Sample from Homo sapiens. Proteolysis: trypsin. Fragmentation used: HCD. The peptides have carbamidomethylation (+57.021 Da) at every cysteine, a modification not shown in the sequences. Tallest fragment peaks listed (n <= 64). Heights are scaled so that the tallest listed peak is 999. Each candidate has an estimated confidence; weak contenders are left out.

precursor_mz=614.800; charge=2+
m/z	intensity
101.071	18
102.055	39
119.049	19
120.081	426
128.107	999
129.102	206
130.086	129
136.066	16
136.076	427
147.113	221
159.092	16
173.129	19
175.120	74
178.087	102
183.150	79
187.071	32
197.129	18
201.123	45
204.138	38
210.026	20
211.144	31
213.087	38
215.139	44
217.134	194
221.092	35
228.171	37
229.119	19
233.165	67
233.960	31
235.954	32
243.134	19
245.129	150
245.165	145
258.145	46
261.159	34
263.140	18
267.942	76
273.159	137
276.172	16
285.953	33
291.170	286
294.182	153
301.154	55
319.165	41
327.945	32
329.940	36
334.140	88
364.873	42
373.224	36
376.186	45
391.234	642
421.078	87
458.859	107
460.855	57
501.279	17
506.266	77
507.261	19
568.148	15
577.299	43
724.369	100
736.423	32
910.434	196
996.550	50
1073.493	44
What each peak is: y1 +K = 147.11; y2 +F = 294.18; y3 +P = 391.23; y4 +D = 506.27; y5 +A = 577.30; y6 +F = 724.37; y8 +GE = 910.43; y9 +Y = 1073.49; b2 +[+42.0106]-LY = 319.17; b3 +G = 376.19; y1-H2O = 129.10; y1-NH3 = 130.09; y2-H2O = 276.17; y3-H2O = 373.22; b2-H2O = 301.15; a1 = 128.11; a2 = 291.17; GE internal = 187.07; DP internal = 213.09; PF-CO internal = 217.13; YG internal = 221.09; PF internal = 245.13; GEF internal = 334.14; Imm-E = 102.06; Imm-F = 120.08; Imm-Y = 136.08
Candidate sequences:
* [+42.0106]-LYGEFADPFK (prob. 99%)
Modifications: acetylation on the N-terminus
Explained intensity: 73%
Cleavages seen: 9 of 9
Protein's organism: Homo sapiens
Measured neutral mass: 1227.585 Da
Residues the ladder does not order: none